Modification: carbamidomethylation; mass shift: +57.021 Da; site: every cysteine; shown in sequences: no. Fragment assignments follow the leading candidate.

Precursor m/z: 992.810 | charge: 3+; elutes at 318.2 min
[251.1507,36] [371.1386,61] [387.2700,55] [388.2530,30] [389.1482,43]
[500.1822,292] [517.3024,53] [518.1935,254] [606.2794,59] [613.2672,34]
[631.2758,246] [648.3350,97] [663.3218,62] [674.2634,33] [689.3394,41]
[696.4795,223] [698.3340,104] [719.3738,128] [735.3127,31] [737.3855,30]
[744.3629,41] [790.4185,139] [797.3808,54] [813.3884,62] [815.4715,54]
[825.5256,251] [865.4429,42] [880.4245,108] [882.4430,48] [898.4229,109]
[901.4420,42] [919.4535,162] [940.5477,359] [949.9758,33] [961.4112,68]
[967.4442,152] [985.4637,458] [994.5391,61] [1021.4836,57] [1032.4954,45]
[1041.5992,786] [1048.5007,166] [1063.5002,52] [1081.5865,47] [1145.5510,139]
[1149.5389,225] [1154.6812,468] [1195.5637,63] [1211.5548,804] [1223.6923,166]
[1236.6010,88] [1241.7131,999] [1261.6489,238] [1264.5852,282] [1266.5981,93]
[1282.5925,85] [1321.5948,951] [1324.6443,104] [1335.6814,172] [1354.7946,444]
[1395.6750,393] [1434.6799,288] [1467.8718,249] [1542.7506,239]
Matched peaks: 388.2530 is y4 | 517.3024 is y5 +E | 648.3350 is y6 +M | 719.3738 is y7 +A | 790.4185 is y8 +A | 919.4535 is y9 +E | 1048.5007 is y10 +E | 1149.5389 is y11 +T | 1264.5852 is y12 +D | 1321.5948 is y13 +G | 1434.6799 is y14 +I | 251.1507 is b2 +HI | 797.3808 is b7 | 898.4229 is b8 +T | 985.4637 is b9 +S | 1211.5548 is b11 +PE | 606.2794 is b11^2 | 1324.6443 is b12 +I | 1395.6750 is b13 +A | 698.3340 is b13^2 | 1542.7506 is b14 +F | 901.4420 is y9-18 | 880.4245 is b8-18 | 967.4442 is b9-18 | 689.3394 is b13-18^2
Candidate peptides:
#1 HIPAACFTSPEIAFIGDTEEAAMELGAK | 0.99
Modified residues: only the fixed ones
Formula: C131H202N32O43S2
Calculated mass: 2975.4045 Da
Cleavages seen: 18 of 27
Measured neutral mass: 2975.408 Da
Order not fixed by the main ion series: H1-I2, P3-F7, P10-E11, L25-K28

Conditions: The study's record names Homo sapiens and Toxoplasma gondii RH. Experimental condition: strain: RH AP2XII-1 mAID / AP2XI-2 mAID; material: infected human foreskin fibroblast cells; genotype: AP2XII-1 and AP2XI-2 conditional double knockdown (auxin-inducible degron); treatment: indole-3-acetic acid (AP2 depletion); time: 48 h; medium: DMEM with 10% fetal bovine serum. Proteins were proteolysed with trypsin. Acquired on Q Exactive HF.